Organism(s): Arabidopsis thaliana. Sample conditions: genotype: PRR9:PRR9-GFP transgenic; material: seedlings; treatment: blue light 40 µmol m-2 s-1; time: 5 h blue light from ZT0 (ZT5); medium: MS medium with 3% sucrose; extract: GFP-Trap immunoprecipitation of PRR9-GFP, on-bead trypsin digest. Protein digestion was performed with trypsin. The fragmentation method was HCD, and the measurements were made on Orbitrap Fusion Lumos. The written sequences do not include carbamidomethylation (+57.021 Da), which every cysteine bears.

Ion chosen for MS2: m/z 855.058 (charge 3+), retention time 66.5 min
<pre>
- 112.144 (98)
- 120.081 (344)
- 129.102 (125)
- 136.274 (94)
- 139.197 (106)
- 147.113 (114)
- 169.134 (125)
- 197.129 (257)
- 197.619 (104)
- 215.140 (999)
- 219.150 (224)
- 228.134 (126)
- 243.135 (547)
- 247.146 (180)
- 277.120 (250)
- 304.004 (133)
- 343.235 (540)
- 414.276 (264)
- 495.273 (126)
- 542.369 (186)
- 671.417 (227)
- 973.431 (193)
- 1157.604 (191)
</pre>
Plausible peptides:
* EIVFEGEDDEENEDEIEKAPVK | 0.90
Modifications: none; Chemical formula: C109H167N25O46; Calculated monoisotopic mass: 2562.1497 Da; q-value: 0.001; Stretches of unproven order: E1-I2, V3-E5, G6-N12, E13-I16, P20-V21
Fragment assignments:
120.081 immonium F
129.102 y1-H2O
147.113 y1
169.134 int(PV-CO)
197.129 int(PV)
215.140 a2
219.150 int(VF-CO)
243.135 b2
247.146 int(VF)
277.120 int(FE)
343.235 y3
414.276 y4
542.369 y5
671.417 y6
973.431 y17++
1157.604 y10